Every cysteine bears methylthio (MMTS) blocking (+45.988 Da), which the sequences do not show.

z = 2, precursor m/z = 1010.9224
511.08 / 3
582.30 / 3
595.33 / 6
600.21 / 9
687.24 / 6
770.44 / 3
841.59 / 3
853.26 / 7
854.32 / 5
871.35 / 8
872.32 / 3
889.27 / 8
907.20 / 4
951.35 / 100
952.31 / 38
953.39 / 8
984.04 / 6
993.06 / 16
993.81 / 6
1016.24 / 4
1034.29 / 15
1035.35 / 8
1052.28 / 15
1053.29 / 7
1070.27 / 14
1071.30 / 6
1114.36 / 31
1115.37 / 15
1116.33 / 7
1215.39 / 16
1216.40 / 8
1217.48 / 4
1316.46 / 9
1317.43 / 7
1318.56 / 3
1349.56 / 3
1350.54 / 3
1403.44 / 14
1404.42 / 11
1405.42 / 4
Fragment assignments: 595.33 y5+; 951.35 y8+ +PMQ; 1114.36 y9+ +Y; 1215.39 y10+ +T; 1316.46 y11+ +T; 1403.44 y12+ +S; 907.20 b10+; 1070.27 b11+ +Y; 600.21 b7-H2O+; 687.24 b8-H2O+; 889.27 b10-H2O+; 1052.28 b11-H2O+; 952.31 y8+ 13C; 1053.29 b11-H2O+ 13C; 1071.30 b11+ 13C; 1115.37 y9+ 13C; 1216.40 y10+ 13C; 1317.43 y11+ 13C; 1404.42 y12+ 13C
ID: ETGDSGASTTYPMQCSALR, 90%
Calculated mass: 2019.8336 Da; Error: -1.7 ppm; Intensity explained: 73%; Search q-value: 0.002; Species: Bemisia tabaci; Cleavage: one end was not made by the enzyme; Stretches of unproven order: E1-A7, P12-Q14, C15-R19

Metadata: Species of origin: Bemisia tabaci. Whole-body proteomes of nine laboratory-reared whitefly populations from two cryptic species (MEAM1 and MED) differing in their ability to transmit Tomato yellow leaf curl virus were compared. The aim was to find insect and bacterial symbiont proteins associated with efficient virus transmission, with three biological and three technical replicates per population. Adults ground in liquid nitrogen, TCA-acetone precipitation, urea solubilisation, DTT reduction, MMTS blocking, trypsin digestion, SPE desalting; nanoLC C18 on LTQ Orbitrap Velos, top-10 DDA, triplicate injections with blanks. Sample conditions: material: whole adult insects; medium: cotton seedlings. Proteins were digested with trypsin. Instrument for these spectra: LTQ Orbitrap Velos. Expect fragment mass errors of up to 0.5 m/z.